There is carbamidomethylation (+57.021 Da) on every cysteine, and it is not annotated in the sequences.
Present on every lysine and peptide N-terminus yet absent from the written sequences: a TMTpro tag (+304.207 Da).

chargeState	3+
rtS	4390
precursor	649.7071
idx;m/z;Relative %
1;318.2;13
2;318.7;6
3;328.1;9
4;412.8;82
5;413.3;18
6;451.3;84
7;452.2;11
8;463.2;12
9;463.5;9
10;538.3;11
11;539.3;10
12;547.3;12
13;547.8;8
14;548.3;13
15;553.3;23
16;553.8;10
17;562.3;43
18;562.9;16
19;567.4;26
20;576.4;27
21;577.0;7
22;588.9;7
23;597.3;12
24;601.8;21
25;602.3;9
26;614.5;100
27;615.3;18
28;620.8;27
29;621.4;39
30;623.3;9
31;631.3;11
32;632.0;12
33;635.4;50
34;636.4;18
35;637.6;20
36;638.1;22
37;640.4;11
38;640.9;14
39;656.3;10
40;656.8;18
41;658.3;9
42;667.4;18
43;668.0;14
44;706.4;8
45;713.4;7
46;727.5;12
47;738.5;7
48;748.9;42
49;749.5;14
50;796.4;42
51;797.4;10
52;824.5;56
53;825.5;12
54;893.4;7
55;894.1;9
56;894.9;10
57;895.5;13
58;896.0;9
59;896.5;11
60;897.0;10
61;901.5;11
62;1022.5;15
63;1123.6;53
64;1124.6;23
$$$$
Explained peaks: 614.5 -> y2; 451.3 -> y1; 412.8 -> y4^2; 824.5 -> y4; 1123.6 -> b7; 562.3 -> b7^2; 796.4 -> b4; 748.9 -> b10^2; 576.4 -> y7^2; 553.3 -> a2 or b7-18^2; 1124.6 -> b7 M+1; 667.4 -> a3 or b9^2; 615.3 -> y2 M+1; 1022.5 -> b6; 597.3 -> y2-17; 727.5 -> y3; 463.2 -> y5^2; 825.5 -> y4 M+1; 452.2 -> y1 M+1; 797.4 -> b4 M+1; 658.3 -> b9-18^2; 893.4 -> b5
Sequences that fit:
1. YLNTPETPIYK (0.99)
Formula: C79[13C]14H145N15[15N]4O25
Precursor mass error: -0.8 ppm
Share of listed intensity explained: 55%
From protein: DNA primase (dnaG, A0A291Q7T4)
Position in protein: 232-242
Neutral mass: 1946.099 Da
Order not shown by the fragments: Y1-T4

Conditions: Material from Streptomyces formicae was analysed. Conditions of this sample: material: whole-cell biomass; medium: SFM agar; time: 5 days growth. Enzymatic digestion was performed using trypsin. For these measurements the instrument was Orbitrap Eclipse and fragmentation was done by CID. The fragment scans are low resolution (about ±0.5 m/z).